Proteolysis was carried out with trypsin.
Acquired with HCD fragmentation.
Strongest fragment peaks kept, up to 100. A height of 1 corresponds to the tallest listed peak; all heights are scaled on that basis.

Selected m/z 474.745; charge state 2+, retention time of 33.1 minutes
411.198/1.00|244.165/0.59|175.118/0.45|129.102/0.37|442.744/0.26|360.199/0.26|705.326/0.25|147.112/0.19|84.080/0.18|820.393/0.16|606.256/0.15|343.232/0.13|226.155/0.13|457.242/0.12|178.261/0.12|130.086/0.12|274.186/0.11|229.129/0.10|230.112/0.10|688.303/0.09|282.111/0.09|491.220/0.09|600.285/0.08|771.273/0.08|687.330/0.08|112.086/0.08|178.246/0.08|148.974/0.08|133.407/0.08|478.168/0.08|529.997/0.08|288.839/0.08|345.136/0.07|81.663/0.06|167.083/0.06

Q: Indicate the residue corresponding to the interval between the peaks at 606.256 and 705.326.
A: The gap amounts to 99.070; the matching residue is valine (V) at residue mass 99.068.

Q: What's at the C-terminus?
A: That is lysine (K).

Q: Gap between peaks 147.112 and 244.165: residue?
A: gap=97.053; residue=proline (P); residue mass=97.053

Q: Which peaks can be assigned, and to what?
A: 147.112 y1 | 244.165 y2 | 343.232 y3 | 820.393 y8 | 491.220 b5 | 606.256 b6 | 705.326 b7 | 129.102 y1-H2O | 130.086 y1-NH3 | 226.155 y2-H2O | 688.303 b7-NH3 | 442.744 p-CH4SO++ | 84.080 immonium K-NH3

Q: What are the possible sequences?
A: KGSM[Oxidation]ADVPK, very high, 99%

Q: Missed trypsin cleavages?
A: Missed sites: 1, after K1.

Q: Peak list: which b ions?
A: b5, b6 and b7.

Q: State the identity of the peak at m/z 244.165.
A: Peak m/z 244.165 -> y2: the last 2 residues (PK), charge 1+.

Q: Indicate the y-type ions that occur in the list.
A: y1, y2, y3 and y8.